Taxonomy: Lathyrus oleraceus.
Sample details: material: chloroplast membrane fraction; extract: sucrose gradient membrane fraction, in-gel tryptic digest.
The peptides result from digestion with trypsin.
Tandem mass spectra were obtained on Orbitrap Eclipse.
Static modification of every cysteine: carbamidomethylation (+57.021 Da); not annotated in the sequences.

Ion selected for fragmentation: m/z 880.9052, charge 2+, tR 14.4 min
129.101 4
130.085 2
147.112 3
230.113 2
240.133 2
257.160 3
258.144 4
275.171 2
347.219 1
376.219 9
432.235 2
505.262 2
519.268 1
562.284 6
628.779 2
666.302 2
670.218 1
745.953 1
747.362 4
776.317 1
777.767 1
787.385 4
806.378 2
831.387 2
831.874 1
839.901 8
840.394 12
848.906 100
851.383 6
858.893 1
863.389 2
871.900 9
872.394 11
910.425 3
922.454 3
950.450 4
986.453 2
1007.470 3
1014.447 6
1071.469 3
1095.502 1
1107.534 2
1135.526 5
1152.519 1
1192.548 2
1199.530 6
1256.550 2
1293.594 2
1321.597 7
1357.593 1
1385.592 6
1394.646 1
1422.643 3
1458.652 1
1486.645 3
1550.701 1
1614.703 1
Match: RFQSM(ox)GQYGQGETQK [confident, 99%]
Formula: C73H113N23O26S
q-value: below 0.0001
Species: Pisum sativum
Neutral mass: 1759.796 Da
Order not shown by the fragments: R1-Q3, G6-Q7
Annotated peaks: 129.101 is y1-H2O | 130.085 is y1-NH3 | 147.112 is y1 | 257.160 is y2-H2O | 258.144 is y2-NH3 | 275.171 is y2 | 376.219 is y3 | 432.235 is b3 | 505.262 is y4 | 519.268 is b4 | 562.284 is y5 | 628.779 is b11++ | 666.302 is b5 | 747.362 is y7 | 787.385 is b7-CH4SO | 848.906 is parent-CH4SO++ | 851.383 is b7 | 871.900 is parent-H2O++ | 872.394 is parent-NH3++ | 910.425 is y8 | 950.450 is b8-CH4SO | 986.453 is a8 | 1007.470 is b9-CH4SO | 1014.447 is b8 | 1071.469 is b9 | 1095.502 is y10 | 1135.526 is b10-CH4SO | 1192.548 is b11-CH4SO | 1199.530 is b10 | 1256.550 is b11 | 1321.597 is b12-CH4SO | 1357.593 is a12 | 1385.592 is b12 | 1422.643 is b13-CH4SO | 1458.652 is a13 | 1486.645 is b13 | 1550.701 is b14-CH4SO | 1614.703 is b14